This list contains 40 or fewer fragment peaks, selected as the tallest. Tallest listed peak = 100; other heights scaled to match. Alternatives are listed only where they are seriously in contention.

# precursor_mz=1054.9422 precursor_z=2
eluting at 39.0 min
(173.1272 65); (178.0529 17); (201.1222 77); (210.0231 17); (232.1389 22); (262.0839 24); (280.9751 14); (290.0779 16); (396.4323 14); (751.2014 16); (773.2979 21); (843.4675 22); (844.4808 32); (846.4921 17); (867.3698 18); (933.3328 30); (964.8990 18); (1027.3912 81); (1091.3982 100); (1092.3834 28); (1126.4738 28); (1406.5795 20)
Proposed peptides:
- SILTC[Carbamidomethyl]ESQVGTC[Carbamidomethyl]AM[Oxidation]C[Carbamidomethyl]YGR 90%
Modified residues: carbamidomethylation on C5, carbamidomethylation on C12, oxidation on M14 and carbamidomethylation on C15
Error: -4.6 ppm
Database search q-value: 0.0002
Source protein: DNA-directed RNA polymerase subunit beta' (rpoC, Q8CJT1)
Protein positions: 958-975
Protein's organism: Streptomyces coelicolor
Neutral mass: 2107.870 Da
Annotated peaks:
mz,ion
232.14,y2 +GR
773.30,y6
933.33,y7 +C[Carbamidomethyl]
1091.40,y9 +GT
201.12,b2 +SI
1126.47,y10-64
173.13,a2
262.08,internal TC[Carbamidomethyl]
290.08,internal C[Carbamidomethyl]E

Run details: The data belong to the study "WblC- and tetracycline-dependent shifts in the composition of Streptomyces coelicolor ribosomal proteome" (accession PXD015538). Sampled organism(s): Streptomyces coelicolor A3(2). The sample: strain: A3(2); material: 70S ribosome fraction; genotype: wild type; treatment: untreated. Proteolysis: trypsin. Instrument: Q Exactive; fragmentation: HCD.